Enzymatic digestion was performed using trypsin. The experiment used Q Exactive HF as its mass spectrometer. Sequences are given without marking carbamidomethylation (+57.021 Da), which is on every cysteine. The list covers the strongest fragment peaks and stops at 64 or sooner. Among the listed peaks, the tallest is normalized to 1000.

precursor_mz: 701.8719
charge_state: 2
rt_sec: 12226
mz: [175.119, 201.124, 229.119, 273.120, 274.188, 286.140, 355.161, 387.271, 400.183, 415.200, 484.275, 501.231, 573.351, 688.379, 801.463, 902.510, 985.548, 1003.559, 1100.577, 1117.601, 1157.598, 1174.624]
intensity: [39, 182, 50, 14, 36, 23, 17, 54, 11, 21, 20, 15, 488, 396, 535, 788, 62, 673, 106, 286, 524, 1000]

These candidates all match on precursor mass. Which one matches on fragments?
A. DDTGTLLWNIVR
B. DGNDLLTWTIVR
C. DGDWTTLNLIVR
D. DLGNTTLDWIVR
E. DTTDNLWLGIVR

DLGNTTLDWIVR, labeled D. Matching the b and y ions to the spectrum gives 3 for A, 3 for B, 3 for C, 14 for D and 3 for E.

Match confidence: near certain
Fragment annotation: 175.119 = y1, 274.188 = y2, 387.271 = y3, 573.351 = y4, 688.379 = y5, 801.463 = y6, 902.510 = y7, 1003.559 = y8, 1117.601 = y9, 1174.624 = y10, 229.119 = b2, 286.140 = b3, 400.183 = b4, 501.231 = b5, 985.548 = y8-H2O, 1100.577 = y9-NH3, 1157.598 = y10-NH3, 201.124 = a2, 273.120 = internal GNT, 415.200 = internal LDW